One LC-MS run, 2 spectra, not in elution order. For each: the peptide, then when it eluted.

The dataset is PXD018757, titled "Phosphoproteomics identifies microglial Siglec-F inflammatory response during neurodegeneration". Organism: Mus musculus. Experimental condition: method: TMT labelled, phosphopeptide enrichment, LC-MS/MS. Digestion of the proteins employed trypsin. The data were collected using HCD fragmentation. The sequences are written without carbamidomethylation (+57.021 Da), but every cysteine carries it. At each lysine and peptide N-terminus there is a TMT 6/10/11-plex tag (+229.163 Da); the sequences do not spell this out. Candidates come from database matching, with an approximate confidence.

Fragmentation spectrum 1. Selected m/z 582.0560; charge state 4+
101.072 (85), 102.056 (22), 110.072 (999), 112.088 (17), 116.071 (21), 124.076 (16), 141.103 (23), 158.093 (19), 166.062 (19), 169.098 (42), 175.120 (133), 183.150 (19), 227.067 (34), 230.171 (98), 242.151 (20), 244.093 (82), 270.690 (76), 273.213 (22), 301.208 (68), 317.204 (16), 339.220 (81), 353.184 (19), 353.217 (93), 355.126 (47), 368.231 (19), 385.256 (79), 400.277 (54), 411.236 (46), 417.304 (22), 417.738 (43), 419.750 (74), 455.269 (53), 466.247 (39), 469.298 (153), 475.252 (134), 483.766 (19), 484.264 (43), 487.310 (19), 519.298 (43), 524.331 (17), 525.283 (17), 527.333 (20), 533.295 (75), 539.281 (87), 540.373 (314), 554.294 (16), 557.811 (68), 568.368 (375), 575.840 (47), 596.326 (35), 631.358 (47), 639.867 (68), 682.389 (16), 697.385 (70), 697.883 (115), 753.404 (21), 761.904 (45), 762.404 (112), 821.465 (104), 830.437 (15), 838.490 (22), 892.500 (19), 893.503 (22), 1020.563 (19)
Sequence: AVS(+79.97)VHEDQLQAPAERPLR
Certainty: 99%
Annotation: y1 (175.120), y3 (385.256), y7 (838.490), y7++ (419.750), y8++ (455.269), y9++ (519.298), y10++ (575.840), y11++ (639.867), y12++ (697.385), y13++ (761.904), y14++ (830.437), b1 (301.208), b2 (400.277), y1-NH3 (158.093), y3-NH3 (368.231), y4-NH3 (524.331), y7-NH3 (821.465), y7-NH3++ (411.236), y8-NH3 (892.500), y9-NH3 (1020.563), y11-NH3++ (631.358), b3-H3PO4 (469.298), b4-H3PO4 (568.368), b5-H3PO4++ (353.217), b6-H3PO4++ (417.738), b7-H3PO4++ (475.252), a1 (273.213), a3 (539.281), int. AP-CO (141.103), int. AP (169.098), int. QL (242.151), int. DQ (244.093), Imm-Q (101.072), Imm-E (102.056), Imm-H (110.072), Imm-R-NH3 (112.088), intact tag (230.171), y12++ iso1 (697.883)
RT (min): 81.0

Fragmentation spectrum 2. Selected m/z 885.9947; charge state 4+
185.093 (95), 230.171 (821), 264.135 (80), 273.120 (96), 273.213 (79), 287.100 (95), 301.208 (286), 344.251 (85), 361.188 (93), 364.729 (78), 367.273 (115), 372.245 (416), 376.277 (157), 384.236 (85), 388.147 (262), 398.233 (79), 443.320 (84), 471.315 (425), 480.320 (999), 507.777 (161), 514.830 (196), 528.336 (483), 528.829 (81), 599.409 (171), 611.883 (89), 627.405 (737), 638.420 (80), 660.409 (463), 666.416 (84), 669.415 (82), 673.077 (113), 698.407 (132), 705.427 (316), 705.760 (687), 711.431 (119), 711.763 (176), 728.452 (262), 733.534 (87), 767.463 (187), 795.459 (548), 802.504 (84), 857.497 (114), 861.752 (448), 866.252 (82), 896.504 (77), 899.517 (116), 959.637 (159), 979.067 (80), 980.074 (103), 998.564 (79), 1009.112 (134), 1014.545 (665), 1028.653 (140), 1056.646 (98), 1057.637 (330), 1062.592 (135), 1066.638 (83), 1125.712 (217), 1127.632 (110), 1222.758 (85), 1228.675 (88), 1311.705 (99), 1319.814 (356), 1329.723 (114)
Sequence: AAVGVTGNDITTPPNKEPPPS(+79.97)PEKK
Certainty: 99%
Annotation: y1 (376.277), y2 (733.534), y2++ (367.273), y4 (959.637), y4++ (480.320), b1 (301.208), b2 (372.245), b3 (471.315), b4 (528.336), b5 (627.405), b6 (728.452), b8 (899.517), b9 (1014.545), b10 (1127.632), b11 (1228.675), b12 (1329.723), b17++ (1062.592), y5-H3PO4 (1028.653), y5-H3PO4++ (514.830), y6-H3PO4 (1125.712), y7-H3PO4 (1222.758), y7-H3PO4++ (611.883), y8-H3PO4 (1319.814), y8-H3PO4++ (660.409), y12-H3PO4++ (1009.112), y13-H3PO4++ (1057.637), b7-H2O (767.463), b12-H2O (1311.705), a1 (273.213), a2 (344.251), a3 (443.320), a5 (599.409), int. TGN (273.120), int. GND (287.100), int. TGND (388.147), int. PPNK (666.416), int. PNKE (698.407), int. PPNKE (795.459), intact tag (230.171)
RT (min): 88.4